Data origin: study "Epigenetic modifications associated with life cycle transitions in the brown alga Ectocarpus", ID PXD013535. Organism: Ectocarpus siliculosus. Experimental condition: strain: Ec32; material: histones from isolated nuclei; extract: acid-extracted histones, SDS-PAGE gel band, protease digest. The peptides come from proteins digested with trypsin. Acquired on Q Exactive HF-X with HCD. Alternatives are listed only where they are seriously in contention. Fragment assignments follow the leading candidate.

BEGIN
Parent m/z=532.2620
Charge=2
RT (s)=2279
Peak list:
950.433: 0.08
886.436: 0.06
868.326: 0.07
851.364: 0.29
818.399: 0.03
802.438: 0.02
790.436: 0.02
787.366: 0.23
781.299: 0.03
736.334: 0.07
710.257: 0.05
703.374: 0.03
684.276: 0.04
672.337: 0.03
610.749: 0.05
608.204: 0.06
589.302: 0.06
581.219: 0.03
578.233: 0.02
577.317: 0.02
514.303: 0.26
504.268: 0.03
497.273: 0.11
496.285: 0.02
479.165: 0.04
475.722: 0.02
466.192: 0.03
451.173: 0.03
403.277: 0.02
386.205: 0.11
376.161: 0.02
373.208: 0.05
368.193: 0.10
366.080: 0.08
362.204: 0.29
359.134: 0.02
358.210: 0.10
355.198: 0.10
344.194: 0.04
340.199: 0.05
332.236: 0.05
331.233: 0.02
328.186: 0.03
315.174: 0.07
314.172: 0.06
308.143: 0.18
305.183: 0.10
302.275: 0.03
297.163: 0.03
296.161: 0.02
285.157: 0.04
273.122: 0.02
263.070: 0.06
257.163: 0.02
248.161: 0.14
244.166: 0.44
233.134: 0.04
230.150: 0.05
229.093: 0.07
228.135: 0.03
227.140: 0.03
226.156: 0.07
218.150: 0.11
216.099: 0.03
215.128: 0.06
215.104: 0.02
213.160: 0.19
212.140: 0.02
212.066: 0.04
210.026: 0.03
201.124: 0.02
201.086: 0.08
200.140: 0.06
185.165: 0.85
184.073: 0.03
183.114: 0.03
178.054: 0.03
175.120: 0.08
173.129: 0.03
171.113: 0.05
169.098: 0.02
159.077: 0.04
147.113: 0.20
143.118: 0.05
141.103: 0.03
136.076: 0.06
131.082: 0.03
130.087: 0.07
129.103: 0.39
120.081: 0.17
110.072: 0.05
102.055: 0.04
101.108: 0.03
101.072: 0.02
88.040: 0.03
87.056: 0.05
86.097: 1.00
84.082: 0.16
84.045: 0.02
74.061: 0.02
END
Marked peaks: imm. E-H2O at 84.05, imm. K-NH3 at 84.08, imm. L/I at 86.10, imm. D at 88.04, imm. K at 101.11, imm. E at 102.06, y1-H2O at 129.10, y1-NH3 at 130.09, y1 at 147.11, a2 at 185.17, b2 at 213.16, int. VD at 215.10, y2-H2O at 226.16, y2-NH3 at 227.14, y2 at 244.17, int. DM[Oxidation] at 263.07, b3 at 328.19, y3-H2O at 355.20, int. DM[Oxidation]C at 366.08, y3 at 373.21, y8^2 at 475.72, int. DM[Oxidation]CI at 479.17, b5 at 578.23, y5 at 589.30, y6-CH4SO at 672.34, y6 at 736.33, y7-CH4SO at 787.37, y7 at 851.36, y8-CH4SO at 886.44, y8 at 950.43
Possible peptides: {"IVDM[Oxidation]CIEPK": "confident, 99%"}
Formula: C45H78N10O15S2
Matched intensity: 55%
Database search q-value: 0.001
From protein: Manganese stabilising protein (PsbO, D8LG03)
Observed mass: 1062.509 Da
Order not fixed by the main ion series: none